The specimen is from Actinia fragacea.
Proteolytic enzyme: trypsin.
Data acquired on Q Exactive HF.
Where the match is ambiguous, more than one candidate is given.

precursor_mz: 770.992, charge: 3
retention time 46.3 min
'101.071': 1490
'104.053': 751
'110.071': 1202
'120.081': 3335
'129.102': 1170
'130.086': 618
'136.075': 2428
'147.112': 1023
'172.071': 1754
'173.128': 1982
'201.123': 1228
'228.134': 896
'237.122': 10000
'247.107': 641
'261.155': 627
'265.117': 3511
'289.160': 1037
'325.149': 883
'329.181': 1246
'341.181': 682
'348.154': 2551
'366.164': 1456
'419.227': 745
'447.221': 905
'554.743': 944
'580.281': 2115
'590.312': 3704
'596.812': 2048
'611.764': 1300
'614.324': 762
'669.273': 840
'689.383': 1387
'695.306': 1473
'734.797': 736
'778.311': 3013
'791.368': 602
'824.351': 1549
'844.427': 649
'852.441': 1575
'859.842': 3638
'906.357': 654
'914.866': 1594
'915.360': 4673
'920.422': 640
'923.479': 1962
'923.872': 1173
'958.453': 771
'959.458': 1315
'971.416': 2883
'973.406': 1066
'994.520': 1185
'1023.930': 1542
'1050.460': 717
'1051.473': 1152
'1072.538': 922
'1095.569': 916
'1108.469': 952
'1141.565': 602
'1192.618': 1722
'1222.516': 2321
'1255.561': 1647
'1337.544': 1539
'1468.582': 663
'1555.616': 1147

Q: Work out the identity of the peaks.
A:
- 237.122: a2
- 915.360: y16-NH3++
- 859.842: y15++
- 265.117: b2
- 120.081: imm(F)
- 778.311: y14++
- 971.416: y8
- 348.154: y6++
- 136.075: imm(Y)
- 1222.516: y11
- 580.281: y5
- 173.128: internal TV-CO
- 914.866: y16-H2O++
- 824.351: y7
- 1023.930: y18++
- 1337.544: y12
- 101.071: imm(Q)
- 695.306: y6
- 366.164: b3
- 611.764: y11++
- 329.181: internal TVQ
- 201.123: internal TV
- 110.071: imm(H)
- 923.872: y16++
- 1555.616: y14
- 973.406: y17++
- 289.160: y3
- 1108.469: y9
- 554.743: y9++
- 447.221: b4-H2O
- 228.134: internal VQ
- 669.273: y12++
- 104.053: imm(M)
- 734.797: y13++
- 1468.582: y13
- 247.107: b2-H2O

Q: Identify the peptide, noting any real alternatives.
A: TYTVQYSMDGGHFEDYQGGR
Match confidence: 99%